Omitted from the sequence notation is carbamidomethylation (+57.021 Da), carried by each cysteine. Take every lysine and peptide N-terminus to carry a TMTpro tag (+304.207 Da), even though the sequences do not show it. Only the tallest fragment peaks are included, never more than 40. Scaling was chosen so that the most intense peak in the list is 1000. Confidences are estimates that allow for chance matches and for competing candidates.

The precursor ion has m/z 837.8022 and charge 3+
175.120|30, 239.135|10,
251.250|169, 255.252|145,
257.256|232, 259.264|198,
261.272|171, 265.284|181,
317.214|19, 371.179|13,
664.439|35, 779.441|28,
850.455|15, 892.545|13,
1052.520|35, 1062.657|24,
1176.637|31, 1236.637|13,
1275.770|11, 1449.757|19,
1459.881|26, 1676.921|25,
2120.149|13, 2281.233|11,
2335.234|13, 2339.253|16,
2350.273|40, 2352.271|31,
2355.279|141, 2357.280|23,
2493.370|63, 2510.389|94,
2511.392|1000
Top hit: SSVNSASDLANVAVIDGKR (confidence 90%)
Calculated mass: 2510.3950 Da | Precursor error: -4.1 ppm | Cleavages seen: 8 of 18 | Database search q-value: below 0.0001 | Neutral mass: 2510.385 Da | Order not shown by the fragments: S2-A6, S7-D8, L9-A10, N11-V12, A13-V14, I15-D16, G17-K18
Fragment matches:
175.120|30 <y1>, 239.135|10 <?>,
251.250|169 <?>, 255.252|145 <?>,
257.256|232 <?>, 259.264|198 <?>,
261.272|171 <?>, 265.284|181 <?>,
317.214|19 <?>, 371.179|13 <?>,
664.439|35 <y3>, 779.441|28 <y12-NH3^2+>,
850.455|15 <b6>, 892.545|13 <y5>,
1052.520|35 <b8>, 1062.657|24 <y7>,
1176.637|31 <?>, 1236.637|13 <b10>,
1275.770|11 <y9>, 1449.757|19 <b12>,
1459.881|26 <y11>, 1676.921|25 <?>,
2120.149|13 <y18>, 2281.233|11 <?>,
2335.234|13 <?>, 2339.253|16 <?>,
2350.273|40 <?>, 2352.271|31 <?>,
2355.279|141 <?>, 2357.280|23 <?>,
2493.370|63 <?>, 2510.389|94 <?>,
2511.392|1000 <precursor>

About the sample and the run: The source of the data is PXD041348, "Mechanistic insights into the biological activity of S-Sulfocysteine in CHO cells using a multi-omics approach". Sample: Cricetulus griseus. The sample: run type: fraction series; strain: CHO-K1 GS; material: cells; extract: tryptic peptides, high pH reversed-phase fraction; fraction: fraction 3. Digested with trypsin. The instrument used was timsTOF Pro.